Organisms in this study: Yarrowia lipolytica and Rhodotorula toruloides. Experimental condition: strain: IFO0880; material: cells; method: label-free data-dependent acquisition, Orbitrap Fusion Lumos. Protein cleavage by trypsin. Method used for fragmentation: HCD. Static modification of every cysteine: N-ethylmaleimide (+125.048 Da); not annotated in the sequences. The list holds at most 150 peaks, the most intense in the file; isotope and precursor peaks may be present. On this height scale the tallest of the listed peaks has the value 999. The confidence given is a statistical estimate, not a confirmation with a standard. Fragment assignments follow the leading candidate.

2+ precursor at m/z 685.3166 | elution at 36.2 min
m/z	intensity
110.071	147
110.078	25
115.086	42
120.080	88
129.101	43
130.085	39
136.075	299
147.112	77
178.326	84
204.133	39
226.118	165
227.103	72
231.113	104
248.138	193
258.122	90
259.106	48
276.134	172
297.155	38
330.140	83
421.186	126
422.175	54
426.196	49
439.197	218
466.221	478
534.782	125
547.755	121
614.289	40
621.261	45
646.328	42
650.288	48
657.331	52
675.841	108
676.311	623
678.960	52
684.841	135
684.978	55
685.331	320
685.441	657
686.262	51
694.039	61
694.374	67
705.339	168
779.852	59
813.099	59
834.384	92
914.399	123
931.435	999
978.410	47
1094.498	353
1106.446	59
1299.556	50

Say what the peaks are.
immonium F 120.08, y1-H2O 129.10, y1-NH3 130.09, immonium Y 136.08, y1 147.11, internal PE 227.10, a2 248.14, b2-H2O 258.12, b2-NH3 259.11, b2 276.13, b3-H2O 421.19, b3-NH3 422.18, b3 439.20, y8++ 466.22, y9++ 547.76, precursor-H2O++ 676.31, internal PESDEQ 686.26, y6 705.34, y7 834.38, y8 931.44, y9 1094.50, b9-H2O 1106.45

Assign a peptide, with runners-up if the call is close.
QFYPESDEQVK 99%

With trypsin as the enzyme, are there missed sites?
There are none.

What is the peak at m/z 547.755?
The peak at m/z 547.755 comes from y9++, that is, the last 9 residues (YPESDEQVK), charge 2+.

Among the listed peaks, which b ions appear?
b2 and b3.